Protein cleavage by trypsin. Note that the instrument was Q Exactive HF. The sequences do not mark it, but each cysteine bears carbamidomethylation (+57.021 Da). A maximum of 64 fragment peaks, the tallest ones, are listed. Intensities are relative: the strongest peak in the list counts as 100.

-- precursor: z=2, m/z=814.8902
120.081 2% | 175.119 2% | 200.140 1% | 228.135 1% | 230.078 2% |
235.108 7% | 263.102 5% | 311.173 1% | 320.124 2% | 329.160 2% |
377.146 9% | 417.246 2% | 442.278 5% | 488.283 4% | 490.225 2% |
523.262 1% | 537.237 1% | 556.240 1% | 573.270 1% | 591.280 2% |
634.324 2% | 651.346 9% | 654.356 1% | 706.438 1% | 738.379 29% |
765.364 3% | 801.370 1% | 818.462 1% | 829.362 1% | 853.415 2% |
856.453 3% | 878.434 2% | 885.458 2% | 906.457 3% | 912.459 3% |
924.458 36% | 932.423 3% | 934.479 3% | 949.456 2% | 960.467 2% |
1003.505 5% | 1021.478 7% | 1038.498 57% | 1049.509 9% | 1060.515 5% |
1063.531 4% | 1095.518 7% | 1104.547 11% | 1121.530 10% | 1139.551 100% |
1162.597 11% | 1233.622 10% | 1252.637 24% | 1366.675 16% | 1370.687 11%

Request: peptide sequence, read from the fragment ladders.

Precursor m/z = 814.8902, charge = 2+, neutral mass = 1627.766 Da.

y ladder from the C-terminus, baseline water + proton = 19.018:
y1 175.119: +156.101 = R
y3 417.246: +242.127 = a gap, perhaps E + L/I, or K + N
y4 488.283: +71.037 = A
y5 651.346: +163.063 = Y
y6 738.379: +87.033 = S
y7 924.458: +186.079 = W
y8 1038.498: +114.040 = N
y9 1139.551: +101.053 = T
y10 1252.637: +113.086 = L/I
y11 1366.675: +114.038 = N
Difference between MH+ and the last y ion: 262.10 = a gap, perhaps D + F, or M + M

Here is the b series, read from the N-terminus and starting from a proton (1.007):
b2 263.102: +262.095 = a gap, perhaps D + F, or M + M
b3 377.146: +114.044 = N
b4 490.225: +113.079 = L/I
b5 591.280: +101.055 = T

That gives [262.095]NLTNWSYA[242.127]R; these steps do not settle the rest. I and L are not distinguished.

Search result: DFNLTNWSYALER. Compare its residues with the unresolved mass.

Gap 262.095 -> DF (262.095)
Gap 242.127 -> LE (242.127)
Whole peptide: calculated 1627.763 Da, measured 1627.766.

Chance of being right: 99%
Identified fragments: immonium F at 120.081, y1 at 175.119, internal NL-CO at 200.140, internal NL at 228.135, a2 at 235.108, b2 at 263.102, b3 at 377.146, y3 at 417.246, y4 at 488.283, b4 at 490.225, b5-H2O at 573.270, b5 at 591.280, y5-NH3 at 634.324, y5 at 651.346, y6 at 738.379, y7 at 924.458, y8-NH3 at 1021.478, y8 at 1038.498, y9-H2O at 1121.530, y9 at 1139.551, y10 at 1252.637, y11 at 1366.675